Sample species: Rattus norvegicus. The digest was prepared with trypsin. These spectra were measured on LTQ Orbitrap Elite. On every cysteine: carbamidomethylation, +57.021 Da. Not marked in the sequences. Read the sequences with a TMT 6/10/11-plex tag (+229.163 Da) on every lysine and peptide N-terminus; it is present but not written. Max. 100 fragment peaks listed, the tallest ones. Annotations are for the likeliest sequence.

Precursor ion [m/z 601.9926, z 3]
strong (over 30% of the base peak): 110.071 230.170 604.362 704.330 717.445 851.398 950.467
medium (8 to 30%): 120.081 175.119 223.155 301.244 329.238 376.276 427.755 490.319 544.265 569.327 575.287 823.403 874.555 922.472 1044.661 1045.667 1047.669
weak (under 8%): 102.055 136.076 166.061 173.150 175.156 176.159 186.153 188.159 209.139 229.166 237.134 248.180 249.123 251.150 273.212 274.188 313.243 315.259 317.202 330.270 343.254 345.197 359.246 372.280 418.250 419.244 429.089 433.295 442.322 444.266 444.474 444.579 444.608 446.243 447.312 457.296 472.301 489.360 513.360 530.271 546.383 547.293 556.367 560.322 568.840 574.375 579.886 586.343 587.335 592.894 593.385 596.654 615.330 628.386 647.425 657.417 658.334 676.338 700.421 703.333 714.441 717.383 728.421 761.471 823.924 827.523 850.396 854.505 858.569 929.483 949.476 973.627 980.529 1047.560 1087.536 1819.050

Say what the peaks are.
102.055	imm E
110.071	imm H
120.081	imm F
209.139	int VH-CO
223.155	int HI-CO
230.170	tag ion
237.134	int VH
251.150	int HI
317.202	b1
359.246	y1-NH3
376.276	y1
418.250	a2
419.244	y5-NH3^2
427.755	y5^2
446.243	b2
490.319	y2
544.265	b7^2
547.293	a3
575.287	b3
587.335	y3-NH3
604.362	y3
676.338	a4
700.421	y4-NH3
704.330	b4
717.445	y4
823.403	a5
851.398	b5
854.505	y5
922.472	a6
950.467	b6
1087.536	b7

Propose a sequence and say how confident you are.
SEEEFVHINNK, probability 0.99

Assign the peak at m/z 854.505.
m/z 854.505, ion y5, the last 5 residues (HINNK), charge 1+.

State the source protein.
Lysine--tRNA ligase (Kars1, Q5XIM7), residues 194 to 204 (other genes whose proteins hold it: 1).

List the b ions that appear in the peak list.
b1, b2, b3, b4, b5, b6 and b7.

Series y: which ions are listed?
y1, y2, y3, y4 and y5.